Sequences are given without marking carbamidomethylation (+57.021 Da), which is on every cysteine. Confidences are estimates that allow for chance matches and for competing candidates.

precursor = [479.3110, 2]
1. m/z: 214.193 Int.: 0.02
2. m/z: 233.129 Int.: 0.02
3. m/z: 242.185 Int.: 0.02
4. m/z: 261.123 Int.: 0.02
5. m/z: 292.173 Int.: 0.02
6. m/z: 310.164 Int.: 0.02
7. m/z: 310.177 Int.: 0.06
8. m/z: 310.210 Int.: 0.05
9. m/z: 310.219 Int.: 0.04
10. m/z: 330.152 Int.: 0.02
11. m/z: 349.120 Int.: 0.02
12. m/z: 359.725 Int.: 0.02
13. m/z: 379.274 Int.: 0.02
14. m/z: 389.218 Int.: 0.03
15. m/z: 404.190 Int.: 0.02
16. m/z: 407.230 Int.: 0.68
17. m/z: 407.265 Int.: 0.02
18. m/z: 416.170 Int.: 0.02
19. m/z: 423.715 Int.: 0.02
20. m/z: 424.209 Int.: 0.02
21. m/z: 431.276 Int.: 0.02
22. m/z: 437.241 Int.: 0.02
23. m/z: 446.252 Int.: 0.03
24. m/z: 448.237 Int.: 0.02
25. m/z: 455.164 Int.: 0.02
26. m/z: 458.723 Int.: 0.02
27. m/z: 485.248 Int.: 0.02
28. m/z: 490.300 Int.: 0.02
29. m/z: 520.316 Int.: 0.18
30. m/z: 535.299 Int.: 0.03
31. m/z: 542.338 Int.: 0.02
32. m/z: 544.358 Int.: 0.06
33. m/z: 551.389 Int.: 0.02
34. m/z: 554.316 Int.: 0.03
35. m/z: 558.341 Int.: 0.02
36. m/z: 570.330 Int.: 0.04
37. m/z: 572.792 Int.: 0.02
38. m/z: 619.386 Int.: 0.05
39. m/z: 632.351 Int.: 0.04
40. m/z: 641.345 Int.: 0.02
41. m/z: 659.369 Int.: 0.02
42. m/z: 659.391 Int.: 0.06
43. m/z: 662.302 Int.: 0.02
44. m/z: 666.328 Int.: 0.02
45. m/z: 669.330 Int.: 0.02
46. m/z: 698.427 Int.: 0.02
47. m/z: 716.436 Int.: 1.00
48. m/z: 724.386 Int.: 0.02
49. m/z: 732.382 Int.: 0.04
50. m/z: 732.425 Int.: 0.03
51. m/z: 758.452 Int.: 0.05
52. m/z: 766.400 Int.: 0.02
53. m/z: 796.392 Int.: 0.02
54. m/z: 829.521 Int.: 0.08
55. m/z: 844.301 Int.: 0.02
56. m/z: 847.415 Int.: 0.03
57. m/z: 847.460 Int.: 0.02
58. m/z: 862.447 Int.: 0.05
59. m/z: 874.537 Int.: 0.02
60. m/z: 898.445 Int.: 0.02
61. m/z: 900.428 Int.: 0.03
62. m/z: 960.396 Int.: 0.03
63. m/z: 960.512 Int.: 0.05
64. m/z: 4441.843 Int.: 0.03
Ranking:
- KIPVIPYK (firm, 99%)
Mods: none | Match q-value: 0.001
Assignments:
310.18  y2
407.23  y3
520.32  y4
619.39  y5
716.44  y6
829.52  y7
242.19  b2
551.39  b5
389.22  y3-H2O
214.19  a2
233.13  PY-CO internal
261.12  PY internal
407.27  PVIP internal
570.33  PVIPY internal

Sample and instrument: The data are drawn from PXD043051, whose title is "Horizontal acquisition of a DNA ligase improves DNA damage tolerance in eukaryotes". Sample: Adineta vaga. Sample conditions: material: whole animal soluble protein extract. Digestion: trypsin. Run on timsTOF Pro.